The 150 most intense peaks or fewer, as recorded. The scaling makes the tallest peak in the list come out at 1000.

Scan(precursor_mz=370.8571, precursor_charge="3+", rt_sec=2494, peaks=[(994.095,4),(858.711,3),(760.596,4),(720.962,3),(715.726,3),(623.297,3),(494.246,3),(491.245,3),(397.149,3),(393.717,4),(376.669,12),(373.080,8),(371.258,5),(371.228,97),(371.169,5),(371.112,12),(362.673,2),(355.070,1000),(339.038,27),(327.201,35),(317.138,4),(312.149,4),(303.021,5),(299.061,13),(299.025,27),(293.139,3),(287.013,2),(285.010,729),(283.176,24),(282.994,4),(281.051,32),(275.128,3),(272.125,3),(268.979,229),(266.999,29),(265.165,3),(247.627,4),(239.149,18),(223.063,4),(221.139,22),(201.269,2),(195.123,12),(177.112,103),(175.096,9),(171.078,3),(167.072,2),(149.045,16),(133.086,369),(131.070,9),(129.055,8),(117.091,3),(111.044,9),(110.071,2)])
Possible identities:
1. REAHEEINI, low, 60%
Explained peaks: 110.071 (H immonium) | 247.627 (b4(2+)) | 312.149 (b5(2+)) | 376.669 (b6(2+)) | 494.246 (b4) | 623.297 (b5)

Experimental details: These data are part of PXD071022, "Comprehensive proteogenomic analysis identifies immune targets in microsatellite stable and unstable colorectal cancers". Taxon: Homo sapiens. Recorded for this sample: material: primary tumor tissue (large intestine); clinical group: mucinous adenocarcinoma; extract: HLA class I peptides (W6/32 immunoprecipitation). Data were acquired on peptides that had not been treated with a protease. Recorded on Orbitrap Ascend.